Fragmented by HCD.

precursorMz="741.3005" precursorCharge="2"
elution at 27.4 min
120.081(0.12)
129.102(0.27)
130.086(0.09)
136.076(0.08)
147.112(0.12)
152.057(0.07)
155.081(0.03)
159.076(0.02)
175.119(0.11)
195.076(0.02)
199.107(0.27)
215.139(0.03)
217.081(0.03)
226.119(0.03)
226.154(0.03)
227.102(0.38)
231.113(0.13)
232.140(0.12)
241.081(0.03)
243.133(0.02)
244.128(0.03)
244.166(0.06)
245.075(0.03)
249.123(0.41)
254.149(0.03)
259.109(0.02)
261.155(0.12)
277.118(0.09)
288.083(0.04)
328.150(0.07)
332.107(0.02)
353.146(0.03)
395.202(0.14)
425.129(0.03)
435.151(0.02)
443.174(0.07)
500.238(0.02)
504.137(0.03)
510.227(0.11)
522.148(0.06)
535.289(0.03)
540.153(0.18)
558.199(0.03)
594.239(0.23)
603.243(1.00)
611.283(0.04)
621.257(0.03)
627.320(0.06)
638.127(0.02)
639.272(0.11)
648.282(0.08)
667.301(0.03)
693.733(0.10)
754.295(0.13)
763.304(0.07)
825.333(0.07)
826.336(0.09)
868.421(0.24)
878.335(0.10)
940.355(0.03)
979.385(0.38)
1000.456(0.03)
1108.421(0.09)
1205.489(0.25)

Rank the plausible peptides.
EFPETDDEEENK (99%)

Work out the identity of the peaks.
147.112: y1, 261.155: y2, 648.282: y5, 763.304: y6, 878.335: y7, 979.385: y8, 1108.421: y9, 1205.489: y10, 603.243: y10 2+, 277.118: b2, 129.102: y1-H2O, 130.086: y1-NH3, 244.128: y2-NH3, 594.239: y10-H2O 2+, 259.109: b2-H2O, 249.123: a2, 199.107: internal PE-CO, 217.081: internal TD, 227.102: internal PE, 245.075: internal DE, 328.150: internal PET, 332.107: internal TDD, 443.174: internal PETD, 558.199: internal PETDD, 120.081: imm. F